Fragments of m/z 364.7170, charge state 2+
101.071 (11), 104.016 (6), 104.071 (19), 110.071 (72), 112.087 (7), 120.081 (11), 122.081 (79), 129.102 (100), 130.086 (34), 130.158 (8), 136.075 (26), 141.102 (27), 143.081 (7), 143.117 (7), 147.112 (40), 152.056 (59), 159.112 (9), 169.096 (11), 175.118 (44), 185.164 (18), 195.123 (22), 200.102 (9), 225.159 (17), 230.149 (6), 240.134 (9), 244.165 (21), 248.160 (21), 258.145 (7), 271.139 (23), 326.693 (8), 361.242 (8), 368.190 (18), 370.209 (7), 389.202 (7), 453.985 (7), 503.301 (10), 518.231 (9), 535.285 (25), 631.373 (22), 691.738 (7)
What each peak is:
imm. Q: 101.071
y1-18: 129.102
y1-17: 130.086
a2: 141.102
y1: 147.112
b2: 169.096
y2-18: 230.149
b3: 240.134
y2: 248.160
AAQ internal: 271.139
y3: 361.242
b4: 368.190
y6: 631.373
Suggested sequence: PAAQITK
Estimated confidence: very high, 99%
PTMs: none
Elemental formula: C32H57N9O10
Mass error: -4.7 ppm
Explained intensity: 39%
Protein match: Zinc-alpha-2-glycoprotein (AZGP1, P25311)
Protein positions: 159-165
Protein's organism: Homo sapiens
Peptide ends: one end was not made by the enzyme

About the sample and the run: The study covers Mycobacterium tuberculosis and Homo sapiens. The sample: extract: FASP tryptic digest. Digestion protease: trypsin. Run on Q Exactive, fragmented with HCD.